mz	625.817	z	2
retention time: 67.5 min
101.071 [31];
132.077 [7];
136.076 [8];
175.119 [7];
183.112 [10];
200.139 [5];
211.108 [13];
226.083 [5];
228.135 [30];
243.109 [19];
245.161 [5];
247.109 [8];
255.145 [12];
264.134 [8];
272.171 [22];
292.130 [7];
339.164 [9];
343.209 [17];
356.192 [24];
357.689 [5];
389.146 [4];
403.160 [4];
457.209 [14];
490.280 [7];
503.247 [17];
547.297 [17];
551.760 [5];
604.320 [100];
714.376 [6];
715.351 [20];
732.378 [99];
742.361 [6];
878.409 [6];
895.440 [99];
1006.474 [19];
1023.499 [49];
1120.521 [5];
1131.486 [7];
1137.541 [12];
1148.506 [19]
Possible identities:
1. LNQYQGGFAPR (prob. 99%)
Modifications: none | Explained intensity: 84% | Species: Saccharomyces cerevisiae | Order not fixed by the main ion series: none
Peak identities:
y1: 175.119
y2: 272.171
y3: 343.209
y4: 490.280
y5: 547.297
y6: 604.320
y7: 732.378
y8: 895.440
y9: 1023.499
y10: 1137.541
b2: 228.135
b3: 356.192
y2-NH3: 255.145
y7-NH3: 715.351
y8-NH3: 878.409
y9-NH3: 1006.474
y10-NH3: 1120.521
b2-NH3: 211.108
b3-NH3: 339.164
a2: 200.139
int(NQ): 243.109
int(QY-CO): 264.134
int(QY): 292.130
Q immonium: 101.071
Y immonium: 136.076

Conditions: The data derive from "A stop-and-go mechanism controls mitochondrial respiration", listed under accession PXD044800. Sample: Saccharomyces cerevisiae. Experimental condition: material: mitochondria. The peptides result from digestion with trypsin. Spectrometer: Orbitrap Exploris 480.